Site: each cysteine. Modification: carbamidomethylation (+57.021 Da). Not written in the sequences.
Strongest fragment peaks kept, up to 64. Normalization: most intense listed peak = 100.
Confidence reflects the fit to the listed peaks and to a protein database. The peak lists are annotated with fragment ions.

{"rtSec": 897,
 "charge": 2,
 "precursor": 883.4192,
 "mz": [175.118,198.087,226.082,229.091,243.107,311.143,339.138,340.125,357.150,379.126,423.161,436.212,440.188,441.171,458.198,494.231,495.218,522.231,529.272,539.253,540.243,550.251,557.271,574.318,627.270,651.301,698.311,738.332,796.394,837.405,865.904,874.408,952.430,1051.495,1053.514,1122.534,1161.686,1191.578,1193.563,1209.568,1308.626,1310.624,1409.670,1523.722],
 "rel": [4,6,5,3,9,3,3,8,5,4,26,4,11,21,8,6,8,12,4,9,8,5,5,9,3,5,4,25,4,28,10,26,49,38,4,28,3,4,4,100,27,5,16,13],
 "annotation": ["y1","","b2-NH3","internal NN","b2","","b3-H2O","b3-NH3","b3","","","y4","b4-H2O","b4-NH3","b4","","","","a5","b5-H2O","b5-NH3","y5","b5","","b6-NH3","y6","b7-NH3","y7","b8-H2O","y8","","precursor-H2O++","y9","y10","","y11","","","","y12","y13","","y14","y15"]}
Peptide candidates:
- QNNTVSAVDVSTNSSSR (very strong)
Mods: none
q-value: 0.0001
From protein: AvrPto-interacting protein 1 (API1, A0A1P8SF08)
Protein positions: 689-705
Measured neutral mass: 1764.824 Da
Stretches of unproven order: Q1-N2

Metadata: Sample organism: Nicotiana benthamiana. Sample details: material: leaf; treatment: biotin labelling; extract: streptavidin enrichment of biotinylated proteins. Digest: trypsin. The mass spectrometer used was Q Exactive, with HCD as the fragmentation method.